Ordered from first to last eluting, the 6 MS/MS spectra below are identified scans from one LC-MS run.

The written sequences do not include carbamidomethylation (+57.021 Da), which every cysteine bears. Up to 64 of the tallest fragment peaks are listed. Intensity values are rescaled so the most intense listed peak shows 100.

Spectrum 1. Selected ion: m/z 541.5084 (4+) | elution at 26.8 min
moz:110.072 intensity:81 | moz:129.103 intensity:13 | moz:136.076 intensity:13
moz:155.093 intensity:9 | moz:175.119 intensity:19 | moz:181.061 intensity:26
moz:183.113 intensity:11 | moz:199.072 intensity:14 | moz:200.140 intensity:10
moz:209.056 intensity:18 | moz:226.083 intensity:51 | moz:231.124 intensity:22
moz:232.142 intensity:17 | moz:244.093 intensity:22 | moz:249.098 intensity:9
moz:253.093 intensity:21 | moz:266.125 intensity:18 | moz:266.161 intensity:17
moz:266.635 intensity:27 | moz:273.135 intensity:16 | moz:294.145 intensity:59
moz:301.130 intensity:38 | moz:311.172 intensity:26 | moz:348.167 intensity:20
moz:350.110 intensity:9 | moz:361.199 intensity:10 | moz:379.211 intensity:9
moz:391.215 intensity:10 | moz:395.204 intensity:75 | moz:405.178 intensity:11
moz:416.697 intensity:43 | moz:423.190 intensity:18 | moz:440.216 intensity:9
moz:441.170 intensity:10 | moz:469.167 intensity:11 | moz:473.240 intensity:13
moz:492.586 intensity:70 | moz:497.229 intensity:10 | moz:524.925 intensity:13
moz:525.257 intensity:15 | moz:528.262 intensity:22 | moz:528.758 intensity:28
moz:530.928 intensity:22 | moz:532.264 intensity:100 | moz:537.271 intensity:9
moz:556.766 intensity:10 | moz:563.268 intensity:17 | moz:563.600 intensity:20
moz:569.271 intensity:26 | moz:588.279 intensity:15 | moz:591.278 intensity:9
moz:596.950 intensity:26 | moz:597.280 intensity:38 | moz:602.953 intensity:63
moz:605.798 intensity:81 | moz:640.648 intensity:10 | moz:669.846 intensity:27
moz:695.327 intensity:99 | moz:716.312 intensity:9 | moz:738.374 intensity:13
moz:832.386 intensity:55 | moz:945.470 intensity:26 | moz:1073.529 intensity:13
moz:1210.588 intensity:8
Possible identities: {"ENITDDHKHQIHYHYGR": 0.99}
Fragment matches: 532.26 y4 | 695.33 y5 | 605.80 y9^2 | 110.07 immonium H | 395.20 y3 | 492.59 y11^3 | 602.95 y14^3 | 832.39 y6 | 226.08 b2-18 | 416.70 y6^2 | 597.28 y9-17^2 | 301.13 int(HY) | 528.76 y8-17^2 | 266.64 y4^2 | 669.85 y10^2 | 945.47 y7 | 569.27 y13^3 | 244.09 b2 | 530.93 y12^3 | 253.09 int(DH) | 348.17 y5^2 | 175.12 y1 | 266.13 int(HQ) | 232.14 y2 | 266.16 int(HK) | 273.14 int(HY-28) | 136.08 immonium Y | 1073.53 y8 | 473.24 y7^2 | 738.37 y11^2 | 469.17 int(TDDH) | 640.65 y15^3 | 440.22 b4-18 | 537.27 y8^2 | 379.21 int(HQI) | 1210.59 y9

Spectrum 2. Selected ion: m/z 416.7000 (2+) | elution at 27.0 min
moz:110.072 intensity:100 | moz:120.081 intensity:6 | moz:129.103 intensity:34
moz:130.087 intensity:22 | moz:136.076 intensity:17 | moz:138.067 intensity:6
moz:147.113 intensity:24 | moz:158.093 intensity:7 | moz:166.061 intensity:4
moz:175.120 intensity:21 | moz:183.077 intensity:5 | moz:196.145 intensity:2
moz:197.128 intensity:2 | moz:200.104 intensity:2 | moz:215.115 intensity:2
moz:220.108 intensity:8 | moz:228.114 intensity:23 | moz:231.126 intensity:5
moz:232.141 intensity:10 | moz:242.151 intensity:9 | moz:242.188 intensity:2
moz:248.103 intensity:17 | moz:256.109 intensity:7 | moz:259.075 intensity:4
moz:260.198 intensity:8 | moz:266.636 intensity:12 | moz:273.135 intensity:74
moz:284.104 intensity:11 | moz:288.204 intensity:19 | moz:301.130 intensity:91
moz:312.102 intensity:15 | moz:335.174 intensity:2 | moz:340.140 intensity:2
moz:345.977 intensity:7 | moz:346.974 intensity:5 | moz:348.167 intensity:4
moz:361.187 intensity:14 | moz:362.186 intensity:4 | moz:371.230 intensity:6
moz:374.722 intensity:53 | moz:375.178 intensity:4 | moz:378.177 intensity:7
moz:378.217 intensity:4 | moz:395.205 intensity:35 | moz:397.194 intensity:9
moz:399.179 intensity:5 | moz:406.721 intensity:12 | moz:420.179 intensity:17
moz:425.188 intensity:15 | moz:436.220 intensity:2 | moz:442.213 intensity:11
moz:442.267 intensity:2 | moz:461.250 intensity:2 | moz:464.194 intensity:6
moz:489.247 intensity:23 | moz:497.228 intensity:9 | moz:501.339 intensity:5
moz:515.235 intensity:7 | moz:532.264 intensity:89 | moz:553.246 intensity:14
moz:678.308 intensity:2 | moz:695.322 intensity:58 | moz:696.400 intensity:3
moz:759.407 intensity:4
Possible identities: {"HYHYGR": 0.90}
Fragment matches: 110.07 immonium H | 301.13 b2 | 532.26 y4 | 273.14 a2 | 695.32 y5 | 395.21 y3 | 175.12 y1 | 136.08 immonium Y | 420.18 b3-18 | 266.64 y4^2 | 232.14 y2 | 515.24 y4-17 | 158.09 y1-17 | 378.18 y3-17 | 464.19 int(YHY) | 348.17 y5^2 | 678.31 y5-17 | 215.12 y2-17

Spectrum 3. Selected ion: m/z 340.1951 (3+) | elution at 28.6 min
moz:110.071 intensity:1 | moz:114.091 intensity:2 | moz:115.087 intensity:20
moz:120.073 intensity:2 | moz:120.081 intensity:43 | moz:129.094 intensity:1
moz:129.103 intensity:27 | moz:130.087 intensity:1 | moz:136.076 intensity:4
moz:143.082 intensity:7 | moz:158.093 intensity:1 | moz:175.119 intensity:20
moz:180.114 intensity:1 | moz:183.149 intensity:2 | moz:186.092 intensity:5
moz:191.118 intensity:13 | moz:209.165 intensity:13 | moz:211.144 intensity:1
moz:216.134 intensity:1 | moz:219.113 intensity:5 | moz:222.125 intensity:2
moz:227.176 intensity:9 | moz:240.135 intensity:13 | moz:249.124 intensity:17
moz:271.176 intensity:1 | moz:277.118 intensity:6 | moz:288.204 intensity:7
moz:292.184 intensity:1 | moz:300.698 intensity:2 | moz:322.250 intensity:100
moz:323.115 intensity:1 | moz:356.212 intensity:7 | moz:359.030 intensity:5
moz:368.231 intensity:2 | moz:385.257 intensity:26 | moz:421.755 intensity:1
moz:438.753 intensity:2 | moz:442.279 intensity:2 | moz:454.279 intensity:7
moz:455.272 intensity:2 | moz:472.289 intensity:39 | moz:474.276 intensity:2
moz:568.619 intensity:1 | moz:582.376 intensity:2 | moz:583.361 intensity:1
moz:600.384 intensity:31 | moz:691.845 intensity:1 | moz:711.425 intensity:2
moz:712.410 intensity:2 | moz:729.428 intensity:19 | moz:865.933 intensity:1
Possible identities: {"(+43.01)-VFEKSPLR": 0.99}
Fragment matches: 120.08 immonium F | 472.29 y4 | 600.38 y5 | 385.26 y3 | 175.12 y1 | 115.09 a1 | 729.43 y6 | 249.12 int(FE-28) | 143.08 b1 | 454.28 y4-18 | 356.21 y6-18^2 | 288.20 y2 | 277.12 int(FE) | 582.38 y5-18 | 368.23 y3-17 | 438.75 y7^2 | 300.70 y5^2 | 183.15 int(PL-28) | 216.13 int(KS) | 583.36 y5-17 | 158.09 y1-17 | 271.18 y2-17 | 211.14 int(PL) | 292.18 y5-17^2

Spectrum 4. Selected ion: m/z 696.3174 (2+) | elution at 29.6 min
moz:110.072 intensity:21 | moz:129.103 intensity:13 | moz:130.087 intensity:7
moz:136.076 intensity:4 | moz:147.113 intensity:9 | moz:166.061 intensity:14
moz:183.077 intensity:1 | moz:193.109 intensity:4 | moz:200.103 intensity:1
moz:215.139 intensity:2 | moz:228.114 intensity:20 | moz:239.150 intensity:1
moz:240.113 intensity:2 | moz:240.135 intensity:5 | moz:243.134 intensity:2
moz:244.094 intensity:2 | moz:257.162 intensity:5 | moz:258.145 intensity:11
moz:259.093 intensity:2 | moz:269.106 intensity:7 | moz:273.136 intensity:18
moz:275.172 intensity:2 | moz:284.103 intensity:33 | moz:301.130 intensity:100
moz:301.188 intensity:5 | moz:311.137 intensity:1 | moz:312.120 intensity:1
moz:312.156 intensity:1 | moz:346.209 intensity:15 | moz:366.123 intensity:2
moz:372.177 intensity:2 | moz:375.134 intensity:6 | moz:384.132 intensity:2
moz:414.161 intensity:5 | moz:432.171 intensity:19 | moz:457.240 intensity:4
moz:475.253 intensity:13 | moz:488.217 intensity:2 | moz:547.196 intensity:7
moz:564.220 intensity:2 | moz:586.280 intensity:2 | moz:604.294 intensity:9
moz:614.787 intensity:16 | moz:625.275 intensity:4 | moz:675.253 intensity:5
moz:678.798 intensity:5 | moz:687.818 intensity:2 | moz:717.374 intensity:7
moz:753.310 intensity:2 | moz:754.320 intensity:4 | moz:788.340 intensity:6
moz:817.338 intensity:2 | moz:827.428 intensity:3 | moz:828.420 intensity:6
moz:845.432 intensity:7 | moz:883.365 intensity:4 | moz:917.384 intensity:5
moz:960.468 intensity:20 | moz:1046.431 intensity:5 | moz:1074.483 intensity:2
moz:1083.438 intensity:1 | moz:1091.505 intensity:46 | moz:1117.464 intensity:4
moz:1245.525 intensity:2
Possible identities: {"YHMDQLEEAQK": 0.99}
Fragment matches: 301.13 b2 | 1091.51 y9 | 110.07 immonium H | 960.47 y8 | 432.17 b3 | 273.14 a2 | 614.79 y10^2 | 346.21 y3 | 475.25 y4 | 129.10 y1-18 | 258.15 y2-17 | 604.29 y5 | 147.11 y1 | 845.43 y7 | 130.09 y1-17 | 269.11 int(HM) | 547.20 b4 | 717.37 y6 | 788.34 b6 | 828.42 y7-17 | 375.13 int(MDQ) | 675.25 b5 | 257.16 y2-18 | 1046.43 b8 | 917.38 b7 | 414.16 b3-18 | 136.08 immonium Y | 457.24 y4-18 | 1117.46 b9 | 827.43 y7-18 | 243.13 int(LE) | 215.14 int(LE-28) | 244.09 int(DQ) | 259.09 int(EE) | 275.17 y2 | 488.22 int(MDQL) | 384.13 int(HMD) | 372.18 int(LEE) | 1074.48 y9-17 | 586.28 y5-18 | 1245.53 b10 | 200.10 int(AQ)

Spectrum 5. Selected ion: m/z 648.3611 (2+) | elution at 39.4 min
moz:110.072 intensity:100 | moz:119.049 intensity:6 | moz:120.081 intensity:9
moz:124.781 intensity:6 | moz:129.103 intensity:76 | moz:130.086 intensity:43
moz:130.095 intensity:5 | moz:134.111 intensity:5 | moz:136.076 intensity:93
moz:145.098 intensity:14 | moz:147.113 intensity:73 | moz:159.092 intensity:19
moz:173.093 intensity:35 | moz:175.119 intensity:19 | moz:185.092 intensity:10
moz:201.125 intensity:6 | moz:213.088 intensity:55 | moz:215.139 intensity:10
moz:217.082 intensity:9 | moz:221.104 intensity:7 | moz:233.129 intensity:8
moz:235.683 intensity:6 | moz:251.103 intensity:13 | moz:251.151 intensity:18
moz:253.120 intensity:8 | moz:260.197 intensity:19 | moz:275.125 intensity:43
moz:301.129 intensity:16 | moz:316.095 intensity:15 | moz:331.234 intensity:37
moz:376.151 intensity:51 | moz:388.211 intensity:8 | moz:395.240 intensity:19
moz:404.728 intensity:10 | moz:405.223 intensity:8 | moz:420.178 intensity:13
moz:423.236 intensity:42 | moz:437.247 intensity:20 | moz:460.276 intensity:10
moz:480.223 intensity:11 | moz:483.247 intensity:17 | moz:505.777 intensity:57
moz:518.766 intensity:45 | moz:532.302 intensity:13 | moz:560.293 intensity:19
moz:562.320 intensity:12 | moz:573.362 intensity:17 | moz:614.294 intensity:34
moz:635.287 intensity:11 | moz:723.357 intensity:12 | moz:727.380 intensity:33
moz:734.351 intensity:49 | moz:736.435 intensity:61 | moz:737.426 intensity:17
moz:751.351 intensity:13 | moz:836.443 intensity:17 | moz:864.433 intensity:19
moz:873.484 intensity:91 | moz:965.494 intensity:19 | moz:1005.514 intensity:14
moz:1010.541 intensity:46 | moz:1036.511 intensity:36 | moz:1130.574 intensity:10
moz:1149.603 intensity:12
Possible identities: {"TAIHHYLEALK": 0.99}
Fragment matches: 110.07 immonium H | 136.08 immonium Y | 873.48 y7 | 129.10 y1-18 | 147.11 y1 | 736.44 y6 | 505.78 y8^2 | 1010.54 y8 | 518.77 b9^2 | 130.09 y1-17 | 275.13 int(HH) | 423.24 b4 | 331.23 y3 | 1036.51 b9 | 173.09 b2 | 437.25 y7^2 | 560.29 b5 | 965.49 b8 | 260.20 y2 | 395.24 a4 | 251.15 int(IH) | 483.25 b8^2 | 836.44 b7 | 573.36 y5 | 301.13 int(HY) | 145.10 a2 | 532.30 a5 | 1149.60 b10 | 562.32 y9^2 | 723.36 b6 | 460.28 y4 | 405.22 b4-18 | 388.21 int(IHH)

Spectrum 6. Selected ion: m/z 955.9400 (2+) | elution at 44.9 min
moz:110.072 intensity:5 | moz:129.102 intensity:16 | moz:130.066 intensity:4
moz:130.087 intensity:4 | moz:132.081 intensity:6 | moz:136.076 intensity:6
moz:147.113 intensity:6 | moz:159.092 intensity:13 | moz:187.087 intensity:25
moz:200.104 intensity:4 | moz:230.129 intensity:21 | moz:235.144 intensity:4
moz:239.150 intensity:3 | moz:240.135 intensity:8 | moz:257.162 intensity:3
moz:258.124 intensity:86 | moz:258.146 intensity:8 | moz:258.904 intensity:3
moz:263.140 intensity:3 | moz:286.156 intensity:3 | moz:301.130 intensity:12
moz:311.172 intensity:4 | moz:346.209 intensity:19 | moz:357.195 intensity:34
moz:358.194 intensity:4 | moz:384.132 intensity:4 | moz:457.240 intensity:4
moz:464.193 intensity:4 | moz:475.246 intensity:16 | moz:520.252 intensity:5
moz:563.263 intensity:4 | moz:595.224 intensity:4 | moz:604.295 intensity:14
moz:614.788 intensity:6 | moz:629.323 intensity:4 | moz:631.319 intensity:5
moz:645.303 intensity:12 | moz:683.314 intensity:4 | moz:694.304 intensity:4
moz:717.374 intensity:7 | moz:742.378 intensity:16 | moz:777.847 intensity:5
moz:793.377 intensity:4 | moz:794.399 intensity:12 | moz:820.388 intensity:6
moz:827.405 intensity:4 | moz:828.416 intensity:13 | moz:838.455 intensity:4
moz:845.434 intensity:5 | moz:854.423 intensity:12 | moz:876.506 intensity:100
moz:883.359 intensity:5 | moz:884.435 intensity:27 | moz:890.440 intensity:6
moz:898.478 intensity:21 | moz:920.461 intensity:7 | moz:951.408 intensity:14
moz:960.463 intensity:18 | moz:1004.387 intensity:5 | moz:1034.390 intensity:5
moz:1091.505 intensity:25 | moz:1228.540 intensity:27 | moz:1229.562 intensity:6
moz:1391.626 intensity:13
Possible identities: {"AWVYYHMDQLEEAQK": 0.99}
Fragment matches: 258.12 b2 | 357.20 b3 | 1228.54 y10 | 1091.51 y9 | 230.13 a2 | 346.21 y3 | 960.46 y8 | 475.25 y4 | 129.10 y1-18 | 951.41 b7 | 604.30 y5 | 159.09 immonium W | 828.42 y7-17 | 1391.63 y11 | 301.13 int(YH) | 645.30 b10-18^2 | 258.15 y2-17 | 717.37 y6 | 614.79 y10^2 | 820.39 b6 | 147.11 y1 | 136.08 immonium Y | 777.85 y12^2 | 110.07 immonium H | 520.25 b4 | 845.43 y7 | 563.26 int(VYYH) | 464.19 int(YYH) | 130.09 y1-17 | 683.31 b5 | 235.14 int(VY-28) | 457.24 y4-18 | 200.10 int(AQ) | 384.13 int(HMD) | 257.16 y2-18 | 263.14 int(VY) | 286.16 int(WV)

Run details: Material from Homo sapiens was analysed. Which fragmentation method? HCD.